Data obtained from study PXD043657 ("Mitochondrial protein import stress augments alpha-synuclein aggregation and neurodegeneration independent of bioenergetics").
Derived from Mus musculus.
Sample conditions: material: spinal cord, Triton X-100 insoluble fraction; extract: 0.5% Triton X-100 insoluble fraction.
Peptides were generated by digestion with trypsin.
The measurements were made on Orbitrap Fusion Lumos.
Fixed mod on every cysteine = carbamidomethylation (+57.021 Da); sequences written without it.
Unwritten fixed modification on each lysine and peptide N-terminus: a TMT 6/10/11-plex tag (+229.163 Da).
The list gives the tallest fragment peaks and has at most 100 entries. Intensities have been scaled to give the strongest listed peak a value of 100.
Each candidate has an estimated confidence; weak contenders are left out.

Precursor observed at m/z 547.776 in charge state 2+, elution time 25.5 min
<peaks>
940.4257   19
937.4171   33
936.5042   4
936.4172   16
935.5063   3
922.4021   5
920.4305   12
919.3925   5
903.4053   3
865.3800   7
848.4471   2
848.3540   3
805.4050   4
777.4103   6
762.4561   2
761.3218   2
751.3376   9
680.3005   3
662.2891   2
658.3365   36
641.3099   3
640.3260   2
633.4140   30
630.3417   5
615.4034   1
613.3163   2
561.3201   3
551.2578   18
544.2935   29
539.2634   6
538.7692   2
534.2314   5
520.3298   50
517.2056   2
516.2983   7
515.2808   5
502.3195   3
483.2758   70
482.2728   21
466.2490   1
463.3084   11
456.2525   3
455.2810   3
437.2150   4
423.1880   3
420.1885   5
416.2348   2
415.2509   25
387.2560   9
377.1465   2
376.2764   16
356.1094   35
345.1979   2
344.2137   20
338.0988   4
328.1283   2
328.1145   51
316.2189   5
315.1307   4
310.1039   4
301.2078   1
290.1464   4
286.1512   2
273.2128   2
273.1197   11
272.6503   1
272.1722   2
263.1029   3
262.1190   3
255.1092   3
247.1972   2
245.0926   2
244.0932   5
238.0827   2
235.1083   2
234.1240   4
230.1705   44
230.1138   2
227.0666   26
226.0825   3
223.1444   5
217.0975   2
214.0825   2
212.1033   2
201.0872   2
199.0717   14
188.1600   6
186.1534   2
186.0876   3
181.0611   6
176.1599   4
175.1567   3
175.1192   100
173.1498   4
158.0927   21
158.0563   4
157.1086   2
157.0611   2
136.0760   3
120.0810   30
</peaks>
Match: NAENFDR (0.99)
Theoretical neutral mass: 1093.5355 Da
Bonds covered: 6 of 6
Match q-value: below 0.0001
Protein match: Isoform Beta-II of Protein kinase C beta type (Prkcb, P68404-2)
Protein positions: 625-631
Observed mass: 1093.537 Da
Order taken from the database: none
Marked peaks:
y1	175.12
y2	290.15
y3	437.22
y4	551.26
y5	680.30
y6	751.34
b1	344.21
b2	415.25
b3	544.29
b4	658.34
b5	805.41
b6	920.43
y1-H2O	157.11
y1-NH3	158.09
y2-NH3	273.12
y3-NH3	420.19
y4-NH3	534.23
y5-H2O	662.29
b4-H2O	640.33
b4-NH3	641.31
b6-NH3	903.41
a1	316.22
a2	387.26
a3	516.30
a4	630.34
a5	777.41
parent-H2O(2+)	538.77
parent-NH3(2+)	539.26
int AEN	315.13
int NFD	377.15
immonium F	120.08
tag ion	230.17